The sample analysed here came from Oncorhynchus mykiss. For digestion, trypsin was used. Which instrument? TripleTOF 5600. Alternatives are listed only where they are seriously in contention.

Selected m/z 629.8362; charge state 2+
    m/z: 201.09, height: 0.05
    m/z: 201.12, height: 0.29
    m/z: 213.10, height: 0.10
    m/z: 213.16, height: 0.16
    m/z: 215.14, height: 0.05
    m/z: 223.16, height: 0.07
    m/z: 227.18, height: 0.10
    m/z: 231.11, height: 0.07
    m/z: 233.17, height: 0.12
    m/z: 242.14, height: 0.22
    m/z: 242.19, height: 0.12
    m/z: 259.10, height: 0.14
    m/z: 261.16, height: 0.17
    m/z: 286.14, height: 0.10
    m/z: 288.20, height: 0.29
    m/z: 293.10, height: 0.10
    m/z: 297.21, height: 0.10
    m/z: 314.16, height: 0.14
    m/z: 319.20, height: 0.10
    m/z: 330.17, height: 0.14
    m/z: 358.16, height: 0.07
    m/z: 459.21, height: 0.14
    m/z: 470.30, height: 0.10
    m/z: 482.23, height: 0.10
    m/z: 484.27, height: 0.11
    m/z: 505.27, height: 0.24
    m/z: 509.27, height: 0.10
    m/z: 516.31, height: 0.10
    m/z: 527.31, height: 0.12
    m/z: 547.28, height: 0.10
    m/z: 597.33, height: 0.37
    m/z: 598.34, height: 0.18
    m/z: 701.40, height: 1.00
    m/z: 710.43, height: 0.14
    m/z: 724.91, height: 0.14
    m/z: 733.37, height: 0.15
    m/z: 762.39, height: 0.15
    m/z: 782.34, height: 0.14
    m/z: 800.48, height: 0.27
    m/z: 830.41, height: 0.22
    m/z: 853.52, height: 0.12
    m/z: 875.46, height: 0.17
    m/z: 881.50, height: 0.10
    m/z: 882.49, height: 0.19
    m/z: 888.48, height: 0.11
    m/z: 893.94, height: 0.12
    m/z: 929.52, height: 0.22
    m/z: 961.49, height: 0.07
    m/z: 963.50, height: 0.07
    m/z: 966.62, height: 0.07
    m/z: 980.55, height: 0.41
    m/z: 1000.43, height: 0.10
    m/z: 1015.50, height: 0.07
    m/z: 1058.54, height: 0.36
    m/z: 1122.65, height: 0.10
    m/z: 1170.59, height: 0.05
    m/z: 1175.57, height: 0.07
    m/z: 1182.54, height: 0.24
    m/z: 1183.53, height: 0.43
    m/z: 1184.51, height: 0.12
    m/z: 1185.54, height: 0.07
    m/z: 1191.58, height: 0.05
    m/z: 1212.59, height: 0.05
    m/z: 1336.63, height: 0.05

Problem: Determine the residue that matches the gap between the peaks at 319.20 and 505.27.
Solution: The peaks are 186.07 apart, matching tryptophan (W) with residue mass 186.08.

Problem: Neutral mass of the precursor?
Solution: Evaluating 2 × (m/z − 1.00728) gives 1257.658 Da.

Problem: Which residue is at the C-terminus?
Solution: Lysine, written K.

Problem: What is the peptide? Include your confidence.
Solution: SLEEVPVWTAK, 0.99

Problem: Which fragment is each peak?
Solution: 701.40 -> y6; 1058.54 -> y9; 201.12 -> b2; 800.48 -> y7; 505.27 -> y4; 929.52 -> y8; 330.17 -> b3; 459.21 -> b4; 319.20 -> y3

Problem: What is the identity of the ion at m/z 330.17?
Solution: Peak m/z 330.17 -> b3: the first 3 residues (SLE), charge 1+.